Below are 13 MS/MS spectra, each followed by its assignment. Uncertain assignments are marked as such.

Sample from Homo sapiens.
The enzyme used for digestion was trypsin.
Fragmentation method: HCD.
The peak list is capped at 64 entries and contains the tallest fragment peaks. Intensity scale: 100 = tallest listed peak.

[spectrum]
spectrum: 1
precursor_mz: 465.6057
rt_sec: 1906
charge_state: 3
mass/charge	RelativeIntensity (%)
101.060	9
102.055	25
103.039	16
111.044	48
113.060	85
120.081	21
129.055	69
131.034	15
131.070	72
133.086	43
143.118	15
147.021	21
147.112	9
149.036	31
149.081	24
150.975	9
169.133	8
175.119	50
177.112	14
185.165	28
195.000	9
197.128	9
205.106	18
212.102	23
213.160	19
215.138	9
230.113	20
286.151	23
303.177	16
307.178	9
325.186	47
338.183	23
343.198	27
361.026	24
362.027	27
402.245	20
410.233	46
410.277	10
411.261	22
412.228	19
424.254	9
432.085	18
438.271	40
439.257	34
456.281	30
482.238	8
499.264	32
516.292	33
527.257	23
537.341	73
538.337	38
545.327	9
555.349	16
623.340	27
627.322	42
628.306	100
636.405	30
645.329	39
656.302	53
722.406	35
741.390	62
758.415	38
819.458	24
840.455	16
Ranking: {"[-17.0265]-QTIIVVLENVQR": "99%"}
Labelled peaks: Imm-E = 102.055; y1 = 175.119; y2-17 = 286.151; y2 = 303.177; y3 = 402.245; a4 = 411.261; b4 = 439.257; y4-17 = 499.264; y4 = 516.292; y5-18 = 627.322; y5-17 = 628.306; y5 = 645.329; y6-17 = 741.390; y6 = 758.415; y7-17 = 840.455

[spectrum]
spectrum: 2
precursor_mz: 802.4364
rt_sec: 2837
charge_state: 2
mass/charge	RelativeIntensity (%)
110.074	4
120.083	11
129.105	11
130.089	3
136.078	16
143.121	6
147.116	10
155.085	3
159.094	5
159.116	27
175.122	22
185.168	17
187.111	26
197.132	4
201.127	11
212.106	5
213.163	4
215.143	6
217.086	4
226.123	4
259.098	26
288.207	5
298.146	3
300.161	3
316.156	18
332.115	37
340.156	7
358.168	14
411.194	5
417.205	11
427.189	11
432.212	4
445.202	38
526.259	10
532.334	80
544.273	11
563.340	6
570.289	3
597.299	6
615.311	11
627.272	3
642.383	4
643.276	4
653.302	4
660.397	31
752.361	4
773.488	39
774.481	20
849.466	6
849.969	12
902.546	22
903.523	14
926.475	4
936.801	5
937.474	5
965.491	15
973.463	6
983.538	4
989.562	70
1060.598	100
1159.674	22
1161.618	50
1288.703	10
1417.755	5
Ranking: {"[+43.0058]-NRETASELLMRLK": "45%", "LGEEATVLC[+57.0215]VSRLR via the M+1 peak": "5%", "none of these": "50%"}
Labelled peaks under the best match: y1-17 = 130.089; y1 = 147.116; y7 = 902.546; y8 = 989.562; y9 = 1060.598

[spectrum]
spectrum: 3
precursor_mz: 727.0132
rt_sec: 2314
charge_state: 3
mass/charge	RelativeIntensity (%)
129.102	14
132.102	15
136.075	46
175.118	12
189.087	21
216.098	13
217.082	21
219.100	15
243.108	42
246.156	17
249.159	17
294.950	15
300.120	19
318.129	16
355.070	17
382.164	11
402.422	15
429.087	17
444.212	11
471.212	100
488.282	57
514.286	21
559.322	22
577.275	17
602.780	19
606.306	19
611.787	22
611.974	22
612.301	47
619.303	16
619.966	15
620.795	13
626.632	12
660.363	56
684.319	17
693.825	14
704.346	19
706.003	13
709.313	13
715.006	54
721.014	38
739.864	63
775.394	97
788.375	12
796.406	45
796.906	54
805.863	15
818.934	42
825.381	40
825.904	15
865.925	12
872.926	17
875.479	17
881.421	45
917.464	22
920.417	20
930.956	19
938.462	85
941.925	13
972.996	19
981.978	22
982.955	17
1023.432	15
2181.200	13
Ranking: {"DTTVISHSPNTSYDTALEAR via the M+1 peak": "90%"}
Labelled peaks: Imm-Y = 136.075; y1 = 175.118; a2 = 189.087; b2 = 217.082; y2 = 246.156; b3-18 = 300.120; b3 = 318.129; y4 = 488.282; y5 = 559.322; b11^2+ = 577.275; b12-18^2+ = 611.787; b12^2+ = 620.795; y6 = 660.363; y7 = 775.394; y16^2+ = 881.421; y17^2+ = 930.956; b9 = 938.462

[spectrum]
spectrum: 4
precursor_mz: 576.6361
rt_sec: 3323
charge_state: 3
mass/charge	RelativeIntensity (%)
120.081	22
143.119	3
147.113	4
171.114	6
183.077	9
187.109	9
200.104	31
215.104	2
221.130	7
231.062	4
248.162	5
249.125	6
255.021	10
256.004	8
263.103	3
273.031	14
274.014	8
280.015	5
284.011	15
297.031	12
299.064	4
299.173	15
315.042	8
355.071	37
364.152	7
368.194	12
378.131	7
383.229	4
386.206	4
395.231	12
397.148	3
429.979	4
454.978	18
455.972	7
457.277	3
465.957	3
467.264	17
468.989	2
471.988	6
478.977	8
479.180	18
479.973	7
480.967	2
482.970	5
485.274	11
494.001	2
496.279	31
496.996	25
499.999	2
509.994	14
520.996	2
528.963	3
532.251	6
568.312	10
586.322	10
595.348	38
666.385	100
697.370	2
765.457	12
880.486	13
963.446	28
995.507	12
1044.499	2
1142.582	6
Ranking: {"AQVSVTFDDVAVTFTK": "99%"}
Labelled peaks: Imm-F = 120.081; int VA-28 = 143.119; y1 = 147.113; int VA = 171.114; b2-17 = 183.077; int VS = 187.109; b2 = 200.104; int DV = 215.104; int TF-28 = 221.130; int DD = 231.062; y2 = 248.162; int TF = 249.125; int FD = 263.103; b3 = 299.173; int TFD = 364.152; b4-18 = 368.194; int FDD = 378.131; y7^2+ = 383.229; b4 = 386.206; y3 = 395.231; a5 = 457.277; b5-18 = 467.264; int TFDD = 479.180; b5 = 485.274; y4 = 496.279; b6-18 = 568.312; b6 = 586.322; y5 = 595.348; y6 = 666.385; y7 = 765.457; y8 = 880.486; b9 = 963.446; y9 = 995.507; b10-18 = 1044.499; y10 = 1142.582

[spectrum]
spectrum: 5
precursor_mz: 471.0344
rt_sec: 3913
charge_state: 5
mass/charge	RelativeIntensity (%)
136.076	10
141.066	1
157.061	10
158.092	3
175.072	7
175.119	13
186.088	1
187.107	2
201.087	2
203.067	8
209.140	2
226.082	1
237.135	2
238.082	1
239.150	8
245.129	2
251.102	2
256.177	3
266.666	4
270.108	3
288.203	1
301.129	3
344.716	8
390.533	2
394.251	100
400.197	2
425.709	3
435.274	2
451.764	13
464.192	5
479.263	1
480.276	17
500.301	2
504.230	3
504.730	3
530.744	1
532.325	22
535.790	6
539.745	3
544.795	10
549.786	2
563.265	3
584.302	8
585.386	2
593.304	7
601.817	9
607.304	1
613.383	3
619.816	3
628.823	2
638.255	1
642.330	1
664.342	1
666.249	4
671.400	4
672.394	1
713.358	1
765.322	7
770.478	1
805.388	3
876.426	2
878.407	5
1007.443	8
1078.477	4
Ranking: {"SDYYHVLEAANEGDVRPFIR": "99%"}
Labelled peaks: Imm-Y = 136.076; y1-17 = 158.092; a2 = 175.072; y1 = 175.119; int AN = 186.088; int EA = 201.087; b2 = 203.067; int HV-28 = 209.140; int HV = 237.135; int PF = 245.129; int VR = 256.177; y4^2+ = 266.666; y2 = 288.203; int YH = 301.129; y5^2+ = 344.716; y6^2+ = 394.251; int YHV = 400.197; y3 = 435.274; y7^2+ = 451.764; int YYH = 464.192; int HVLE = 479.263; y8^2+ = 480.276; int VRPF = 500.301; b8^2+ = 504.230; b8^2+ iso1 = 504.730; b9-18^2+ = 530.744; y4 = 532.325; y9-18^2+ = 535.790; b9^2+ = 539.745; y9^2+ = 544.795; int YYHV = 563.265; y10-17^2+ = 593.304; y10^2+ = 601.817; y11-17^2+ = 628.823; a5 = 638.255; y12-17^2+ = 664.342; b5 = 666.249; y5-17 = 671.400; b6 = 765.322; b7 = 878.407; b8 = 1007.443; b9 = 1078.477

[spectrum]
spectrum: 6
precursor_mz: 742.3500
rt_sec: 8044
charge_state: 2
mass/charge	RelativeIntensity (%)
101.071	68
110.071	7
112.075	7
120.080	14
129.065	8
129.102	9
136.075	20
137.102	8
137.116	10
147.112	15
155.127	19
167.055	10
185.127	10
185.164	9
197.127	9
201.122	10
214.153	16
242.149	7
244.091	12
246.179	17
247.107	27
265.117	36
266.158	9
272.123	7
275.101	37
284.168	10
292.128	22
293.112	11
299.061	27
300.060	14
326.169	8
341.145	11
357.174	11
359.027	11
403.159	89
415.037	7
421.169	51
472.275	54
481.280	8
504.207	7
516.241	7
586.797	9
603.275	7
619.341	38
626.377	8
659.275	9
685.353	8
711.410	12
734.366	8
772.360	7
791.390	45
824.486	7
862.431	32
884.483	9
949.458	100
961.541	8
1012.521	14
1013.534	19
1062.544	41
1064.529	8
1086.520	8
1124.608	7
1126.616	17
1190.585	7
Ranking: {"EYQISAGDFPEVK via the M+1 peak": "90%"}
Labelled peaks: Imm-Q = 101.071; Imm-F = 120.080; int AG = 129.065; y1-18 = 129.102; Imm-Y = 136.075; y1 = 147.112; int IS = 201.122; int QI-28 = 214.153; int QI = 242.149; int AGD = 244.091; y2 = 246.179; a2 = 265.117; b2-18 = 275.101; int YQ = 292.128; b2 = 293.112; int PEV = 326.169; b3-18 = 403.159; b3 = 421.169; y4 = 472.275; b4-18 = 516.241; y11-18^2+ = 586.797; b5-18 = 603.275; y5 = 619.341; y6 = 734.366; y7 = 791.390; y8 = 862.431; y9 = 949.458; y10 = 1062.544

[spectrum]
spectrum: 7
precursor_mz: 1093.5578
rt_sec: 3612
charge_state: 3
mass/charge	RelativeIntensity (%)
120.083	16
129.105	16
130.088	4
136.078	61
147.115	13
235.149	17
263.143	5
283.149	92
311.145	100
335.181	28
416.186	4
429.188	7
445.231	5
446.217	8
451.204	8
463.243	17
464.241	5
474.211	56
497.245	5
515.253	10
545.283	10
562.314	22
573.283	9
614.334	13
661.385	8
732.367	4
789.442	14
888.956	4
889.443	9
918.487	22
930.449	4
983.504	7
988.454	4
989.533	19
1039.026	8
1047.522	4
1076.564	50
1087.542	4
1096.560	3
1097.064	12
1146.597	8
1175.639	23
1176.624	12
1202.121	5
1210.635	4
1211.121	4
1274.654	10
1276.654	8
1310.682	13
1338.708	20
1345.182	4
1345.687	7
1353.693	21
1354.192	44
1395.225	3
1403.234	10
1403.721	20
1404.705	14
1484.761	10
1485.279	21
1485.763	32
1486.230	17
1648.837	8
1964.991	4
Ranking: {"YFYVSAEQVVQGMKEAQERLTGDAFRKK": "60%", "none of these": "40%"}
Labelled peaks: Imm-F = 120.083; y1-17 = 130.088; Imm-Y = 136.078; y1 = 147.115; a2 = 283.149; b2 = 311.145; a3 = 446.217; b3 = 474.211; int FYVS = 497.245; b4 = 573.283; b8 = 988.454; precursor-18^3+ = 1087.542; y22^2+ = 1274.654; y24-17^2+ = 1345.182; y24-17^2+ iso1 = 1345.687; y24^2+ = 1353.693; y24^2+ iso1 = 1354.192; y25^2+ = 1403.234; y26^2+ = 1484.761

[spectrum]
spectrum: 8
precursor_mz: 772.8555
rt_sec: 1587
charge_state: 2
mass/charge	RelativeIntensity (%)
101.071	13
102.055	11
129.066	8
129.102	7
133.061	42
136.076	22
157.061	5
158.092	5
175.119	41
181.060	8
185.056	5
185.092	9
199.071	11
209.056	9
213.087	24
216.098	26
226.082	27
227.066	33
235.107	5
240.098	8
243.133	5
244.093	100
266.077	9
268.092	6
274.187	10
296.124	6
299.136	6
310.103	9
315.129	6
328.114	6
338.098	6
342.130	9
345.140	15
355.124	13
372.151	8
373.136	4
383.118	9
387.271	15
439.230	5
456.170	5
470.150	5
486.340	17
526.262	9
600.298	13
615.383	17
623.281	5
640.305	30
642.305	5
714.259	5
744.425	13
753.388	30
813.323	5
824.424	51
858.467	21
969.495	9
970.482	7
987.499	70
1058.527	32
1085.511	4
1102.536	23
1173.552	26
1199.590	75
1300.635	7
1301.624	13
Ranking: {"DQTPDENEEVIVR via the M+1 peak": "90%"}
Labelled peaks: Imm-Q = 101.071; Imm-E = 102.055; y1-17 = 158.092; y1 = 175.119; int PD-28 = 185.092; int PD = 213.087; a2 = 216.098; b2-18 = 226.082; b2-17 = 227.066; b2 = 244.093; y2 = 274.187; b3-17 = 328.114; int PDE = 342.130; b3 = 345.140; int ENE-18 = 355.124; int ENE = 373.136; y3 = 387.271; int PDEN = 456.170; y4 = 486.340; y10^2+ = 600.298; y5 = 615.383; y11-17^2+ = 642.305; int PDENEE = 714.259; y6 = 744.425; y7 = 858.467; y8-18 = 969.495; y8-17 = 970.482; y9-17 = 1085.511; y9 = 1102.536; y10 = 1199.590; y11 = 1300.635

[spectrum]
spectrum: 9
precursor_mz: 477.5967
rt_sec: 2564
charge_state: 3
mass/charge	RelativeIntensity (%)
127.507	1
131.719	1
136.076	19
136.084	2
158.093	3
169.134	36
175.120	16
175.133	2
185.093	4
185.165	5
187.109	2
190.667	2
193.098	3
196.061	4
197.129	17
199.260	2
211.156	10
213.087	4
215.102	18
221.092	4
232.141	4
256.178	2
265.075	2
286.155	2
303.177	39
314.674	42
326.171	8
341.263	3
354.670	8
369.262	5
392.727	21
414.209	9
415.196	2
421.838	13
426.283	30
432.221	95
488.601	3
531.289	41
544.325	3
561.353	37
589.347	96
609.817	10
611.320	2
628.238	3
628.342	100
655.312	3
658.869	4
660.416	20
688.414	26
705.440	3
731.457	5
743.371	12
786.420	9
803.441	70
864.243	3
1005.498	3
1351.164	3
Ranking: {"RVLGYVDPVEAGR": "99%"}
Labelled peaks: Imm-Y = 136.076; y1-17 = 158.093; int PV-28 = 169.134; y1 = 175.120; int DP-28 = 185.093; int VD-28 = 187.109; int GY-28 = 193.098; int PV = 197.129; int DP = 213.087; int VD = 215.102; int GY = 221.092; y2 = 232.141; b2 = 256.178; y3-17 = 286.155; y3 = 303.177; y6^2+ = 314.674; int PVE = 326.171; a3 = 341.263; b3 = 369.262; y4-18 = 414.209; y4-17 = 415.196; b4 = 426.283; y4 = 432.221; y5 = 531.289; a5 = 561.353; b5 = 589.347; y6-17 = 611.320; y6 = 628.342; a6 = 660.416; b6 = 688.414; y7 = 743.371; b7-17 = 786.420; b7 = 803.441; y9 = 1005.498

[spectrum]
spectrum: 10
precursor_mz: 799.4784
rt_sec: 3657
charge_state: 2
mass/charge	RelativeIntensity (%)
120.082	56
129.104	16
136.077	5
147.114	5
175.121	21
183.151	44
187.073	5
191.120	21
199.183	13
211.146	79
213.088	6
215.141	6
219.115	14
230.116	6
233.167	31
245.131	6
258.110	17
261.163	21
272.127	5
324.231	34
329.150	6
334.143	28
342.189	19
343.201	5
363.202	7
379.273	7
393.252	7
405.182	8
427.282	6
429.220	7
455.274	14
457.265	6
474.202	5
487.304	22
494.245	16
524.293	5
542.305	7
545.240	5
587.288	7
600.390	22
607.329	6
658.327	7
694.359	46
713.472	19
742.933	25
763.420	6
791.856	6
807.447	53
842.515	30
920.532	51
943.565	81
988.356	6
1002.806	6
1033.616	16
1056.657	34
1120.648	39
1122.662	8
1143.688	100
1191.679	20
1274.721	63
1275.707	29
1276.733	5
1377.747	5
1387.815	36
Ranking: {"LPLMSLTELLNVVR": "99%"}
Labelled peaks: y1 = 175.121; a2 = 183.151; b2 = 211.146; int LT = 215.141; b3 = 324.231; int PLM = 342.189; int PLMS = 429.220; b4 = 455.274; y4 = 487.304; b5-18 = 524.293; b5 = 542.305; y5 = 600.390; y6 = 713.472; y13^2+ = 742.933; y7 = 842.515; y8 = 943.565; y9 = 1056.657; y10 = 1143.688; y11 = 1274.721; y12 = 1387.815

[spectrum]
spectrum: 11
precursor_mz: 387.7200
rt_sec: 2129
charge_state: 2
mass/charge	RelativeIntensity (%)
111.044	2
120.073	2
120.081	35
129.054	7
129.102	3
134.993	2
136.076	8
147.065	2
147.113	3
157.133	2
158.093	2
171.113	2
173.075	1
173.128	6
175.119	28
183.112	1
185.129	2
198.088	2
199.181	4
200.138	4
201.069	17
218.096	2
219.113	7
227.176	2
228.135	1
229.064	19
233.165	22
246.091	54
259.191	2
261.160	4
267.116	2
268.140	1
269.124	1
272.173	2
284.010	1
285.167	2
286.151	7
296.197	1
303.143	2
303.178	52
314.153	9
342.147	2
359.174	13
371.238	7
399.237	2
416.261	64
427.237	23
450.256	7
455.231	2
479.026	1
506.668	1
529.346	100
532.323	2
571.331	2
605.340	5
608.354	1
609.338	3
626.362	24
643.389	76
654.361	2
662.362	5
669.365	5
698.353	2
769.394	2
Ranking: {"MNLLQR": "99%"}
Labelled peaks: y1-17 = 158.093; y1 = 175.119; int LL-28 = 199.181; int NL-28 = 200.138; a2 = 218.096; int LL = 227.176; int NL = 228.135; b2-17 = 229.064; b2 = 246.091; y2-18 = 285.167; y2-17 = 286.151; y2 = 303.178; b3-17 = 342.147; b3 = 359.174; y3-17 = 399.237; y3 = 416.261; b4-17 = 455.231; y4 = 529.346; y5-17 = 626.362; y5 = 643.389

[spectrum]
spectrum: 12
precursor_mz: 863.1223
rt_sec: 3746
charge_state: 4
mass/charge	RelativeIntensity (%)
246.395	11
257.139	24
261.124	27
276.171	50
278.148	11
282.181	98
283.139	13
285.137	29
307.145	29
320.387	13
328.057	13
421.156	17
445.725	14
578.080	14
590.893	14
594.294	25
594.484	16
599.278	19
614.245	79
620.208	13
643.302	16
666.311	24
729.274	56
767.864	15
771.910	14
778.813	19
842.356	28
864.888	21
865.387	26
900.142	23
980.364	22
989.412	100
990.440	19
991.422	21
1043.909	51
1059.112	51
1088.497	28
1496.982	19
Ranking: {"FKPYC[+57.0215]NFDKYDEDHSGDDKVFLDC[+57.0215]FC[+57.0215]K": "90%"}
Labelled peaks: int PY = 261.124; b2 = 276.171; y2 = 307.145; int PYC[+57.0215] = 421.156; y4 = 614.245; y10^2+ = 666.311; y5 = 729.274; y6 = 842.356; y7 = 989.412; y8 = 1088.497

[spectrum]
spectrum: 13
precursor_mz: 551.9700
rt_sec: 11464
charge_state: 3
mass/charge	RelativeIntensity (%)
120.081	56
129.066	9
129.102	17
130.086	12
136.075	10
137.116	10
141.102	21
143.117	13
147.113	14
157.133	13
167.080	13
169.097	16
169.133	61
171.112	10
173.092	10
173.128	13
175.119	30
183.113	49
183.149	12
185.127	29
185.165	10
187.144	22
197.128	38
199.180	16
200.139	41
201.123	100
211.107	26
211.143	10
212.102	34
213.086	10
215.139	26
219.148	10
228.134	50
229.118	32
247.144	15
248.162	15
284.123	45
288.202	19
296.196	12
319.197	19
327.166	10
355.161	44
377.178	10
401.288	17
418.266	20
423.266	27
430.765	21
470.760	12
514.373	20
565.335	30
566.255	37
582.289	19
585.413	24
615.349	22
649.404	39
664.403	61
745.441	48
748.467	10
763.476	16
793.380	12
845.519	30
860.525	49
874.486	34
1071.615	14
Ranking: {"LNPADAPNPVVFVATK via the M+1 peak": "90%"}
Labelled peaks: Imm-F = 120.081; y1-18 = 129.102; y1-17 = 130.086; y1 = 147.113; a2 = 200.139; y4-17^2+ = 201.123; b2-17 = 211.107; b2 = 228.134; y2 = 248.162; int PAD = 284.123; int PVV = 296.196; y3 = 319.197; int PADA = 355.161; y4 = 418.266; y8^2+ = 430.765; y5 = 565.335; int PADAPN = 566.255; b6 = 582.289; y6 = 664.403; y7 = 763.476; b8 = 793.380; y8 = 860.525; y10 = 1071.615